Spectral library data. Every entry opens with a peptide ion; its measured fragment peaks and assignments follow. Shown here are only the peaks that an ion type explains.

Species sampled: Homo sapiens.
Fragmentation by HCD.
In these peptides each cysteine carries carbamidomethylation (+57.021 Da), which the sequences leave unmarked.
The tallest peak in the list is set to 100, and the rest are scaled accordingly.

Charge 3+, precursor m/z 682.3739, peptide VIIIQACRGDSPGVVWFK
(101.072, 8)[imm(Q)]  (120.081, 35)[imm(F)]  (129.103, 23)[y1-H2O]  (130.087, 13)[y1-NH3]  (147.113, 28)[y1]  (159.092, 33)[imm(W)]  (185.166, 100)[a2]  (199.181, 27)[int(II-CO)]  (213.160, 72)[b2]  (227.176, 11)[int(II)]
(294.182, 23)[y2]  (326.245, 18)[b3]  (480.262, 20)[y3]  (579.332, 8)[y4]  (739.866, 15)[y13++]  (795.380, 6)[y14-NH3++]  (803.895, 31)[y14++]  (832.479, 6)[y7]  (860.438, 37)[y15++]  (916.981, 53)[y16++]
(919.504, 7)[y8]
ID confidence: near certain

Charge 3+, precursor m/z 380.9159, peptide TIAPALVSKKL
(141.102, 18)[int(AP-CO)]  (157.133, 3)[int(IA-CO)]  (169.097, 24)[int(AP)]  (185.128, 4)[int(IA)]  (187.143, 100)[a2]  (215.138, 14)[b2]  (216.133, 11)[int(SK)]  (240.134, 11)[int(APA)]  (257.196, 2)[int(KK)]  (260.196, 13)[y2]
(282.180, 7)[int(IAP)]  (286.174, 3)[b3]  (344.226, 3)[int(SKK)]  (353.219, 5)[int(IAPA)]  (383.227, 2)[b4]  (388.291, 4)[y3]  (419.277, 2)[y8-H2O++]  (428.285, 62)[y8++]  (443.297, 4)[int(VSKK)]  (463.804, 24)[y9++]
(475.322, 14)[y4]  (556.378, 4)[y5-H2O]  (574.391, 15)[y5]  (596.375, 2)[int(PALVSK)]  (687.474, 14)[y6]  (758.510, 21)[y7]  (855.565, 6)[y8]
ID confidence: near certain

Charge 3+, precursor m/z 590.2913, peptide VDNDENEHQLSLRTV
(110.072, 22)[imm(H)]  (187.108, 51)[a2]  (215.103, 54)[b2]  (230.078, 13)[int(DN)]  (345.106, 7)[int(DND)]  (359.121, 5)[int(NDE)]  (375.236, 18)[y3]  (477.282, 20)[y8++]  (488.320, 15)[y4]  (575.354, 51)[y5]
(598.825, 20)[y10++]  (654.340, 21)[y11-H2O++]  (663.346, 25)[y11++]  (688.437, 40)[y6]  (711.853, 6)[y12-H2O++]  (720.860, 28)[y12++]  (768.875, 6)[y13-H2O++]  (769.370, 29)[y13-NH3++]  (777.882, 73)[y13++]  (816.497, 36)[y7]
(817.878, 13)[b14-NH3++]  (826.397, 12)[b14++]  (826.884, 44)[y14-NH3++]  (835.395, 100)[y14++]  (953.555, 21)[y8]  (1082.600, 7)[y9]  (1196.641, 6)[y10]
ID confidence: near certain

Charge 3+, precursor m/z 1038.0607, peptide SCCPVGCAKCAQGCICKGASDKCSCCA
(133.042, 54)[imm(C(cam))]  (220.073, 14)[a2]  (248.069, 69)[b2]  (250.085, 28)[y2]  (289.130, 12)[int(KC)]  (357.155, 18)[int(CPV)]  (408.099, 79)[b3]  (497.147, 11)[y4]  (604.222, 26)[b5]  (702.258, 11)[y12++]
(785.271, 14)[y6]  (900.303, 11)[y7]  (902.359, 28)[y24+++]  (955.705, 47)[y25+++]  (987.324, 15)[y8]  (1032.052, 17)[prec-H2O+++]  (1110.941, 11)[y19++]  (1115.383, 42)[y10]  (1146.461, 17)[y20++]  (1226.460, 22)[y21++]
(1228.492, 25)[b22++]  (1243.480, 10)[y11]  (1244.484, 11)[y11 M+1]  (1254.977, 65)[y22++]  (1308.515, 11)[b23++]  (1344.541, 15)[y24-NH3++]  (1353.040, 100)[y24++]  (1403.500, 23)[y12]  (1433.053, 36)[y25++]
ID confidence: near certain